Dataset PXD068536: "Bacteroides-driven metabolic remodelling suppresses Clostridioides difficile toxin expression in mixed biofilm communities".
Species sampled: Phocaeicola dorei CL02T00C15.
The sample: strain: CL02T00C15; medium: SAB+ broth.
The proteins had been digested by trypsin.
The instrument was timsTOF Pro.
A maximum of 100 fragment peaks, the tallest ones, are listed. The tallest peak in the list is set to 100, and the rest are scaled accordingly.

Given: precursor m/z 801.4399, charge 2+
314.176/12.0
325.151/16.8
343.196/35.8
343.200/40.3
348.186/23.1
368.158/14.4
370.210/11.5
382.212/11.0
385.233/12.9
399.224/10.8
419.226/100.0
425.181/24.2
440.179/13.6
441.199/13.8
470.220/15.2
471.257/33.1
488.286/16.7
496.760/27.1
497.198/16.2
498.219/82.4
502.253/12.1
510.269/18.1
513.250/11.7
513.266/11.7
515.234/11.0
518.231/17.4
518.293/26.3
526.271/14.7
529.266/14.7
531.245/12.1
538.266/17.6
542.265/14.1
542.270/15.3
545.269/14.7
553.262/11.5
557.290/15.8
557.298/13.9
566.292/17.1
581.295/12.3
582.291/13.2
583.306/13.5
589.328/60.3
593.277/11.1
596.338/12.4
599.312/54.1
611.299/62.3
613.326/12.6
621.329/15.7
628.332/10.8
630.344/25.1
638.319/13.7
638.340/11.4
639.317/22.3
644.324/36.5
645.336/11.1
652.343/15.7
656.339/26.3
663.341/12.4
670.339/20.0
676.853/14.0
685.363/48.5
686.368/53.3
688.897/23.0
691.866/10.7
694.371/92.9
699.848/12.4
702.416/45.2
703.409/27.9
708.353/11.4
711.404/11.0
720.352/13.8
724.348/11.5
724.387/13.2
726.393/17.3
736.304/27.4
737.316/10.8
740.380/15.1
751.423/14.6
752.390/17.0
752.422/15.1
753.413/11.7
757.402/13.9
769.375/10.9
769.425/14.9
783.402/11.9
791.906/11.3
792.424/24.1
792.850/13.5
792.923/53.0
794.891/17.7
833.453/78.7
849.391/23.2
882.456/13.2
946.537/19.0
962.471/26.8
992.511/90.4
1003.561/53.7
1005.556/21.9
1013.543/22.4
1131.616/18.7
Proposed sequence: TLQQQGIMIAVASNK
Match confidence: 99%
Lower-ranked matches: n/a
Elemental formula: C68H120N20O22S | Monoisotopic mass: 1600.8607 Da | Explained intensity: 43% | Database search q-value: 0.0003 | Observed mass: 1600.865 Da | Stretches of unproven order: T1-L2, S13-K15
Fragment assignments: b3 343.196, y3 348.186, int LQQ 370.210, y4 419.226, b4 471.257, y5 518.293, y11-18^2 557.298, b5-18 581.295, b5-17 582.291, y6 589.328, b5 599.312, y12-18^2 621.329, y12^2 630.344, b6-18 638.319, b6-17 639.317, b6 656.339, y13-18^2 685.363, y13^2 694.371, y7 702.416, b7-18 751.423, b7-17 752.390, b7 769.425, precursor-18^2 792.424, precursor-17^2 792.923, y8 833.453, b8-18 882.456, y9 946.537, y10 1003.561, b9 1013.543, y11 1131.616